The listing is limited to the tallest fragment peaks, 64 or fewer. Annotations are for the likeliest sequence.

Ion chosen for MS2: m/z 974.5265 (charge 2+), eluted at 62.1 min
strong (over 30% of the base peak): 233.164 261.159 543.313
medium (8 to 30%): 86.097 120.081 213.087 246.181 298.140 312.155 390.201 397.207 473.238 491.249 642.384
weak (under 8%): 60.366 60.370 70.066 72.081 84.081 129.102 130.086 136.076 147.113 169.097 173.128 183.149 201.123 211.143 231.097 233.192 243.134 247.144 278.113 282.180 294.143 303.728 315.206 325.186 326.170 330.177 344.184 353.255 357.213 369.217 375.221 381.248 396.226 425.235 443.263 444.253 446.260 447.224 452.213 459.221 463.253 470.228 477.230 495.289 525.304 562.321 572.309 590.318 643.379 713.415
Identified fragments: 70.066: imm. P; 72.081: imm. V; 84.081: imm. K-NH3; 86.097: imm. L/I; 120.081: imm. F; 129.102: y1-H2O; 130.086: y1-NH3; 136.076: imm. Y; 147.113: y1; 169.097: int(PA); 173.128: int(TV-CO); 183.149: int(PI-CO); 201.123: int(TV); 211.143: int(PI); 213.087: int(ET-H2O); 231.097: int(ET); 233.164: a2; 243.134: int(IE); 246.181: y2; 261.159: b2; 278.113: int(YN); 282.180: int(PIA); 298.140: int(PAE); 325.186: int(NPI); 326.170: int(IET-H2O); 344.184: int(IET); 357.213: y3-H2O; 375.221: y3; 381.248: int(PIAV); 390.201: b3; 396.226: int(NPIA); 397.207: int(VPAE); 446.260: y4; 463.253: a4; 473.238: b4-H2O; 491.249: b4; 525.304: y5-H2O; 543.313: y5; 562.321: a5; 572.309: b5-H2O; 590.318: b5; 642.384: y6; 713.415: y7
Call: FIETVGTYNPIAVPAEVK
Conf.: very strong
Modifications: none
Elemental formula: C91H142N20O27
Mass error: +1.6 ppm
Explained intensity: 87%
Species: Fructobacillus tropaeoli
Measured neutral mass: 1947.038 Da
Order not fixed by the main ion series: F1-I2, G6-I11

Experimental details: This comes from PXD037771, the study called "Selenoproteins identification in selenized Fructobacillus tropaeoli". The sample derives from Fructobacillus tropaeoli. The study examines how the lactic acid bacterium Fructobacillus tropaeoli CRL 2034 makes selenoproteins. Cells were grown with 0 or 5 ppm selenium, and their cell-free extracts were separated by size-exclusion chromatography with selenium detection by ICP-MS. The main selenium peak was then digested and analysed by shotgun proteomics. Experimental condition: strain: CRL 2034; material: cell-free extract; medium: MRSf; time: 24 h growth; extract: size-exclusion chromatography selenium peak fraction, trypsin digest. Protein digestion was performed with trypsin. For these measurements the instrument was Q Exactive HF and fragmentation was done by HCD.